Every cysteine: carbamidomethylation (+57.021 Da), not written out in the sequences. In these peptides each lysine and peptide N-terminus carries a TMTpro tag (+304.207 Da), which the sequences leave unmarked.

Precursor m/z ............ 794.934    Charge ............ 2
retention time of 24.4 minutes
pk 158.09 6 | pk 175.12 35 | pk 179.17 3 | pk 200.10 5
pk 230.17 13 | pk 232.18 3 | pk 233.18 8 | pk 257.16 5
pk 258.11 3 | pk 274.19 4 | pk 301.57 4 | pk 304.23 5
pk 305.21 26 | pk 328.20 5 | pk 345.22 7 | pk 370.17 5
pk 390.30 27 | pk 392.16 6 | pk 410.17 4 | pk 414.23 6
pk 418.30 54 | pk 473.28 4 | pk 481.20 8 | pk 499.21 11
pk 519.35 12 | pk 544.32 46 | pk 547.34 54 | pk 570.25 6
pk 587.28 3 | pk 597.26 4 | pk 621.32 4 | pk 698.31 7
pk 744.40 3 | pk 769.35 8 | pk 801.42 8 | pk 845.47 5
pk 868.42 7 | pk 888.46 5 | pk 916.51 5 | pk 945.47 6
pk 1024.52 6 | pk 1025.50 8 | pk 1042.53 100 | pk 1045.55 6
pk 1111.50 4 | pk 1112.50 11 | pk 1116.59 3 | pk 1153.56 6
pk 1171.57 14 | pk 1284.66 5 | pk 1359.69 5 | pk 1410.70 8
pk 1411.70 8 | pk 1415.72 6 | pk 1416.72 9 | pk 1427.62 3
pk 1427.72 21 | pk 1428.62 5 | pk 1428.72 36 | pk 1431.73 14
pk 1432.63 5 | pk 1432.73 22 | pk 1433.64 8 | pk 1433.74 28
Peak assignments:
y1-17	158.09
y1	175.12
int. AQ	200.10
y2-17	257.16
int. GAE	258.11
y2	274.19
tag ion	305.21
y3-17	328.20
y3	345.22
int. PGSGA	370.17
a1	390.30
b1	418.30
y4	473.28
int. PGSGAE	499.21
a2	519.35
y5	544.32
b2	547.34
y7	744.40
y8	801.42
b6	845.47
y9	888.46
b7	916.51
y10	945.47
y11-18	1024.52
y11-17	1025.50
y11	1042.53
b8	1045.55
b9	1116.59
y12-18	1153.56
y12	1171.57
Ranked matches:
- LEPGSGAEAQAVR: high
Modifications: only the fixed ones
Elemental formula: C61[13C]7H114N18[15N]2O23
Intensity explained: 62%
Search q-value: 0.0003
Taxon: Rattus norvegicus
Neutral mass: 1587.853 Da
Residues whose order the peaks leave open: none

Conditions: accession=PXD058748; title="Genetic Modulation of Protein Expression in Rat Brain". Source organism: Rattus norvegicus. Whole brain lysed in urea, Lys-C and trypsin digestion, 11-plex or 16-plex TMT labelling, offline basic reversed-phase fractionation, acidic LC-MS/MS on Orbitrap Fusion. Recorded for this sample: material: whole brain. Digestion of the proteins employed trypsin. Measured on Orbitrap Fusion (HCD).